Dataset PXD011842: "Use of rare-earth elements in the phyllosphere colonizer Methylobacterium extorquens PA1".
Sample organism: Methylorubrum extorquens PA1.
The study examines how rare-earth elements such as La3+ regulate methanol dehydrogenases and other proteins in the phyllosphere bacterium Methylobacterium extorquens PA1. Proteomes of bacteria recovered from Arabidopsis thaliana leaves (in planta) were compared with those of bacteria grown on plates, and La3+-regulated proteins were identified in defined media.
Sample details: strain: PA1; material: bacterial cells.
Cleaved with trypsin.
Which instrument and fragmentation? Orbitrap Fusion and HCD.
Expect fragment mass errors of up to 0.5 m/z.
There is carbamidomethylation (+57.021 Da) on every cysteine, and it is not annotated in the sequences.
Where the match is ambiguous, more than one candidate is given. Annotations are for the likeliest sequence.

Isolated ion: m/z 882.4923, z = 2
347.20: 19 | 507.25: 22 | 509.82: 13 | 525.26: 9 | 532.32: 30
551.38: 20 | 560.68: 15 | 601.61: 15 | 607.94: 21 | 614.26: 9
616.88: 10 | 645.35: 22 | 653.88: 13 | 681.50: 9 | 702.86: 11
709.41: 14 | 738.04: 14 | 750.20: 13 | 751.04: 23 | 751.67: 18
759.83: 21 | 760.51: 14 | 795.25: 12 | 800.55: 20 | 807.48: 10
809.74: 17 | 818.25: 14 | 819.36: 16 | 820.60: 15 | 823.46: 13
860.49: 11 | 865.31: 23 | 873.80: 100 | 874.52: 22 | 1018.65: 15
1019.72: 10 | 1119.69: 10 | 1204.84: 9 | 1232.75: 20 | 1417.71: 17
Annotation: y3 (347.20) | y5 (532.32) | y6 (645.35) | b4 (507.25) | b9 (1018.65) | b9 2+ (509.82) | b10 (1119.69) | b11 (1232.75) | b11 2+ (616.88) | b13 (1417.71) | b13 2+ (709.41) | precursor-H2O 2+ (873.80) | b9 iso1 (1019.72)
Peptide: RVNHPSEVVTIGQTVK
Confidence in the match: confident, 99%
Modified residues: none; Chemical formula: C76H130N24O24; Theoretical neutral mass: 1762.9690 Da; Error: +0.6 ppm; Intensity explained: 43%; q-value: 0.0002; Taxon: Methylorubrum extorquens; Neutral mass: 1762.970 Da